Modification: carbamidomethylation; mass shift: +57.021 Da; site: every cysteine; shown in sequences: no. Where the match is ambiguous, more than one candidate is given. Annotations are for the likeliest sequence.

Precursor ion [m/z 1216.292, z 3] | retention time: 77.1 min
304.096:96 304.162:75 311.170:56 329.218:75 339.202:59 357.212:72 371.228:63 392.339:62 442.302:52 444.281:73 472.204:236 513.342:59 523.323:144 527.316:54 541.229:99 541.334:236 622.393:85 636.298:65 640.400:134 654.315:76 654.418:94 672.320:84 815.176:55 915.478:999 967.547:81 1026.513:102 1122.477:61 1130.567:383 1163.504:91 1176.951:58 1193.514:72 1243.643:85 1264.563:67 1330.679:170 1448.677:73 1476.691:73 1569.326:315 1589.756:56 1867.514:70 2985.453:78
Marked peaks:
444.28	y4
915.48	y9
1130.57	y11
1243.64	y12
1330.68	y13
357.21	b4
541.33	b6
640.40	b7
1026.51	y10-17
339.20	b4-18
523.32	b6-18
622.39	b7-18
329.22	a4
513.34	a6
371.23	internal-GSLI
472.20	internal-PSTAD
Leading candidate: VGSLIAVLATPDEHWQEVAASAASLSQPSTADSIPK
Est. probability: 60%
Next best: n/a

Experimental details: The sample was taken from Schistosoma mansoni. Sample conditions: material: esophageal fragment; time: adult, 45 days after mouse infection. The proteins were cleaved with trypsin.